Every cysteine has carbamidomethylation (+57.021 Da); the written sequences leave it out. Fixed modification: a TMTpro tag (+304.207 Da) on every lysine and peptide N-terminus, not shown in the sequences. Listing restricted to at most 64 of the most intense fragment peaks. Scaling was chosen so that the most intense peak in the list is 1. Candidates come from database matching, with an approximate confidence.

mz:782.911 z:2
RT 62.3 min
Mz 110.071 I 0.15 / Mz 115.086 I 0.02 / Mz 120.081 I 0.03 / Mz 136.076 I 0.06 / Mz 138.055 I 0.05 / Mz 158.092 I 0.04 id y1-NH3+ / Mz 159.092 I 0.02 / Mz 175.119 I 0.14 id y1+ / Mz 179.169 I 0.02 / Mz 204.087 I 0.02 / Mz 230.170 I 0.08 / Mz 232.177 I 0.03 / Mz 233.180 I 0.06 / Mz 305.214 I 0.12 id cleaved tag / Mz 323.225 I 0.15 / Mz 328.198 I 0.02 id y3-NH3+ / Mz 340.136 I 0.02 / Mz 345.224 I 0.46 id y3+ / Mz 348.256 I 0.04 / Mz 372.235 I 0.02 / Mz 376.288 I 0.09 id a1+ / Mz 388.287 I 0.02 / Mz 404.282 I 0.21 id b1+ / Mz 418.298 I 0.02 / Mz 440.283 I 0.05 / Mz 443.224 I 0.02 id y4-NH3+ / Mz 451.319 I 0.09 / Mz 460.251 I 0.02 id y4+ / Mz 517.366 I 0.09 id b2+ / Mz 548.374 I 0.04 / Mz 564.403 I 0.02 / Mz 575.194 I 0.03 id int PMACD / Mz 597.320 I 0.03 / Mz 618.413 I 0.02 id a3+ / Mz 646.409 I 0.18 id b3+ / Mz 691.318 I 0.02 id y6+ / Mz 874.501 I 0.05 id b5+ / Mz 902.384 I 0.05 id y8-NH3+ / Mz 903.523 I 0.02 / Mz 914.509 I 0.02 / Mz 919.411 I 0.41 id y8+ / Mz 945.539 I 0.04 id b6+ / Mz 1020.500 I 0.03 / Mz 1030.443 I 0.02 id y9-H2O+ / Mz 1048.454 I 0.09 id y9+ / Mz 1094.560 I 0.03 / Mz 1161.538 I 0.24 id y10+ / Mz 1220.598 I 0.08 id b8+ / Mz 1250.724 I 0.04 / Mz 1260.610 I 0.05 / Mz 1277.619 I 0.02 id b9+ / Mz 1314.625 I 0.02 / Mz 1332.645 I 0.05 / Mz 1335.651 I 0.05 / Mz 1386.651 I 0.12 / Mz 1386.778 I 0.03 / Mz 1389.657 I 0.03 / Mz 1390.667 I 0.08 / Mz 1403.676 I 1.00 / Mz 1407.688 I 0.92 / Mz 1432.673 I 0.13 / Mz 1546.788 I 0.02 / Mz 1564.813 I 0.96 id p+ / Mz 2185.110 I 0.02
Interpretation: VIEPMACDGLR
Confidence: 99%
Modifications: only the fixed ones
Molecular formula: C60[13C]7H114N16[15N]2O20S2
Theoretical neutral mass: 1563.8074 Da
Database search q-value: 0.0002
Protein: Plasma membrane calcium-transporting ATPase 2 (Atp2b2, P11506)
Protein's organism: Rattus norvegicus
Measured neutral mass: 1563.807 Da
Order taken from the database: P4-M5

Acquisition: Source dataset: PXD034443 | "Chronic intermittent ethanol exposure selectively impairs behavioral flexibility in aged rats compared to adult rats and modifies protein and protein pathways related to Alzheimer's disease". The sample was obtained from Rattus norvegicus. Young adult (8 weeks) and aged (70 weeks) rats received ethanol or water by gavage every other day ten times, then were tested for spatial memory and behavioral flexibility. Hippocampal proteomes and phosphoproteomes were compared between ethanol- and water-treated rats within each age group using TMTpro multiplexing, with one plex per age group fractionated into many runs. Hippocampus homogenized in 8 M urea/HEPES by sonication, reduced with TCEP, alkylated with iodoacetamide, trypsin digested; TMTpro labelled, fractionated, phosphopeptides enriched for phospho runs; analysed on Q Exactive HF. Sample conditions: material: hippocampus; time: aged (70 weeks old at start); tmt mix: ethanol gavage and water gavage rats; fraction: 23. Proteolysis: trypsin. The spectra were recorded on Q Exactive HF.